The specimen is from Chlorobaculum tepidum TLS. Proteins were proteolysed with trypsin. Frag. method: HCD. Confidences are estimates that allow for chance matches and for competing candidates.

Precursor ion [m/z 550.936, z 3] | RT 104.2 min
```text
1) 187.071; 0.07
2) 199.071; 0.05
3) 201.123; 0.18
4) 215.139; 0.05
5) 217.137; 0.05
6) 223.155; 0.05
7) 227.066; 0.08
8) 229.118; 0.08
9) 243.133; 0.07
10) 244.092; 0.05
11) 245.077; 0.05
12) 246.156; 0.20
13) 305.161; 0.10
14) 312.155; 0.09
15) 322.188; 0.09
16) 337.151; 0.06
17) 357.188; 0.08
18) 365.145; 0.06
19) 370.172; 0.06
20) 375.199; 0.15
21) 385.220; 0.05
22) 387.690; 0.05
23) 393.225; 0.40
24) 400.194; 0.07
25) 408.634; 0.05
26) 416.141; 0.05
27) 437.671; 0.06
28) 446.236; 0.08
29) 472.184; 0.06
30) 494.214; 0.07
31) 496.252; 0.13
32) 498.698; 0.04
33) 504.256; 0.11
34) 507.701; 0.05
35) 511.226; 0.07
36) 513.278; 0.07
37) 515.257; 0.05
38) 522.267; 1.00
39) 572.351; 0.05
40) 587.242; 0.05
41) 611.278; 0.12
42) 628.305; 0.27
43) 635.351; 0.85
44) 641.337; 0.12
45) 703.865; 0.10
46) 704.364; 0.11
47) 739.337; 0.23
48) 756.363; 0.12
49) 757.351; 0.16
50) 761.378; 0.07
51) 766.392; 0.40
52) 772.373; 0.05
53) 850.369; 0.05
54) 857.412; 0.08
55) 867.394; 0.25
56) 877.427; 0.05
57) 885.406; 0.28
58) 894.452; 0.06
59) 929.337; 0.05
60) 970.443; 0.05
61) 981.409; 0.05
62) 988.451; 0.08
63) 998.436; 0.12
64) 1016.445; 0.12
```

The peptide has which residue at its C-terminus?
Arginine, R.

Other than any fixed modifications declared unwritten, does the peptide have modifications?
No modification to report.

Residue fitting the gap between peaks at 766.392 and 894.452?
The difference is 128.060, which corresponds to glutamine (Q), residue mass 128.059.

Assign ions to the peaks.
y4 = 522.267; y5 = 635.351; y6 = 766.392; y3 = 393.225; b7 = 885.406; b7-H2O = 867.394; b6-H2O = 739.337; internal DI-CO = 201.123; b6 = 757.351; b4-H2O = 496.252; b8 = 1016.445; b5-H2O = 611.278; b8-H2O = 998.436; y4-H2O = 504.256; y11^2+ iso1 = 704.364; y2-NH3 = 305.161; y11^2+ = 703.865; y2 = 322.188; a7 = 857.412; internal DI = 229.118; b2-H2O = 227.066; a8 = 988.451; y12^2+ = 761.378; internal RDQ = 400.194; internal IRDQ = 513.278; internal IE = 243.133; b6-H2O^2+ = 370.172; y7 = 894.452; internal DIR = 385.220; internal DQ = 244.092; b2 = 245.077; y7-NH3 = 877.427; internal IE-CO = 215.139

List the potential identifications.
EDIRDQQMIEAFR
Estimated probability: 0.99

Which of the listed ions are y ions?
y2, y3, y4, y5, y6, y7, y11 and y12.